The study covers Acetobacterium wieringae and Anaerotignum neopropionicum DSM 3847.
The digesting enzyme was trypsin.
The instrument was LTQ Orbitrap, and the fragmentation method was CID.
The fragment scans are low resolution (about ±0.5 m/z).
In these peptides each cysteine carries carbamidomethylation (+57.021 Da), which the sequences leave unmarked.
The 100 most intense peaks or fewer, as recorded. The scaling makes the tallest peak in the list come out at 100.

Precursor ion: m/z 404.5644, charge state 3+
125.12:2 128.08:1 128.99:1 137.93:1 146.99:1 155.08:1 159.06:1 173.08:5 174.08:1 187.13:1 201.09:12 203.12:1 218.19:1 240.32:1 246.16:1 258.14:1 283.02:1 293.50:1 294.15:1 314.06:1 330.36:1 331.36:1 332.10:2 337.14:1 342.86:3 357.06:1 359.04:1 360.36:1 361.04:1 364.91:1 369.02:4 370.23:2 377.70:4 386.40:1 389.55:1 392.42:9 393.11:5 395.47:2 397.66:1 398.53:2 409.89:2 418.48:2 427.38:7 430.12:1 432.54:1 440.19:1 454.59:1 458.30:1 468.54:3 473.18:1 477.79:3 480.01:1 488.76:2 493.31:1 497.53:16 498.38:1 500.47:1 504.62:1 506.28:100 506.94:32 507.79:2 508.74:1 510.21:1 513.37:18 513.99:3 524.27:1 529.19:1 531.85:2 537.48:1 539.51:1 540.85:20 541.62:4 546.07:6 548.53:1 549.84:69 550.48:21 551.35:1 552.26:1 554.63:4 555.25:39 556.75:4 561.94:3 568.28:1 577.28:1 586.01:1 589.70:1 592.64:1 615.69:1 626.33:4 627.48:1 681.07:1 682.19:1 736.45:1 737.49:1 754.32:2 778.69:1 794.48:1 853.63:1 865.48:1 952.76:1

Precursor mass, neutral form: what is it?
By the relation M = (m/z − 1.00728) × 3, M is 1210.671 Da.

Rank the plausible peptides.
1. LSGTVQSAHIAK: 0.99

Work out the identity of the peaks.
506.28 is y10 2+, 549.84 is y11 2+, 540.85 is y11-H2O 2+, 497.53 is y10-H2O 2+ or b10 2+, 201.09 is b2, 427.38 is y8 2+, 173.08 is a2, 377.70 is y7 2+, 626.33 is y6, 477.79 is y9 2+, 754.32 is y7, 627.48 is y6 iso1

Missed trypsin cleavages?
Missed sites: 0.

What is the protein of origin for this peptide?
DegV domain-containing protein (CLNEO_20180, A0A136WE38, Anaerotignum neopropionicum), residues 91 to 102.

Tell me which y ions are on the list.
y6, y7, y8, y9, y10 and y11.

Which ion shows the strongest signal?
The ion at m/z 506.28 is y10 2+, corresponding to the last 10 residues (GTVQSAHIAK), charge 2+.